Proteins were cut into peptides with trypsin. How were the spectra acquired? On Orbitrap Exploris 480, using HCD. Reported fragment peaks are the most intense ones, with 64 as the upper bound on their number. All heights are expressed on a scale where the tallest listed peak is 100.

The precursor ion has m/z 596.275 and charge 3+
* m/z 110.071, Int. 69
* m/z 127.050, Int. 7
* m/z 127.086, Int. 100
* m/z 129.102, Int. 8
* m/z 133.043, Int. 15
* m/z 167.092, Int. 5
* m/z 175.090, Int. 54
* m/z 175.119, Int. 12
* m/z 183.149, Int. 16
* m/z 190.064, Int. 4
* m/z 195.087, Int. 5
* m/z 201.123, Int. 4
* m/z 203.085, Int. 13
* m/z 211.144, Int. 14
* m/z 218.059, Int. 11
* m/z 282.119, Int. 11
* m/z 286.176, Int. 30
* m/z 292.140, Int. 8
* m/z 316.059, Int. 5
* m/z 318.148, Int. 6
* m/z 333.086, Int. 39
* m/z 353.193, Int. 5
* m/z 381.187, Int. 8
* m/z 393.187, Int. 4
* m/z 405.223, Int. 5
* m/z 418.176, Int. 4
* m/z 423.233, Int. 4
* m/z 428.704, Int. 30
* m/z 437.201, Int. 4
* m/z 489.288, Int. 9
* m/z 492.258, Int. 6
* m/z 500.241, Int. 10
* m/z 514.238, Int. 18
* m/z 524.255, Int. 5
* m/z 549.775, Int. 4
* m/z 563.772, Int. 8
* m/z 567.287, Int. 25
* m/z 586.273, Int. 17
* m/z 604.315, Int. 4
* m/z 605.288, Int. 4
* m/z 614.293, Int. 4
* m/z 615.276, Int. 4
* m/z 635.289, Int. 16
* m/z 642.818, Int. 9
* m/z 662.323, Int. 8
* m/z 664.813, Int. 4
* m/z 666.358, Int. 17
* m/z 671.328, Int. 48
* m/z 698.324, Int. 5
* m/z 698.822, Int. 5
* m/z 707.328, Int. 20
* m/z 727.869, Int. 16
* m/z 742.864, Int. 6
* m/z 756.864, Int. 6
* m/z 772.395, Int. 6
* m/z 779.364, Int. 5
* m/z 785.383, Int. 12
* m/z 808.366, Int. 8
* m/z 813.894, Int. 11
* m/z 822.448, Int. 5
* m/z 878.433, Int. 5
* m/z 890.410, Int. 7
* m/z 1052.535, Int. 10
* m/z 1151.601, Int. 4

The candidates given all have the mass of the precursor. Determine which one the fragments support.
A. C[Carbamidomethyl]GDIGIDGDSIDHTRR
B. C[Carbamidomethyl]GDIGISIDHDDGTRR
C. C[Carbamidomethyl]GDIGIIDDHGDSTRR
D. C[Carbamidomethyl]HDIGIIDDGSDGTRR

The peptide is C[Carbamidomethyl]GDIGISIDHDDGTRR (B). The counts of b and y ions that match are 9 for A, 12 for B, 9 for C and 4 for D.

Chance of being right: 99%
Peak assignments: {"110.07": "imm. H", "671.33": "y12 2+", "333.09": "b3", "428.70": "y7 2+", "586.27": "y10 2+", "727.87": "y13 2+", "133.04": "a1", "785.38": "y14 2+", "175.12": "y1", "218.06": "b2", "813.89": "y15 2+", "642.82": "y11 2+", "489.29": "y4", "662.32": "y12-H2O 2+", "604.32": "y5", "190.06": "a2"}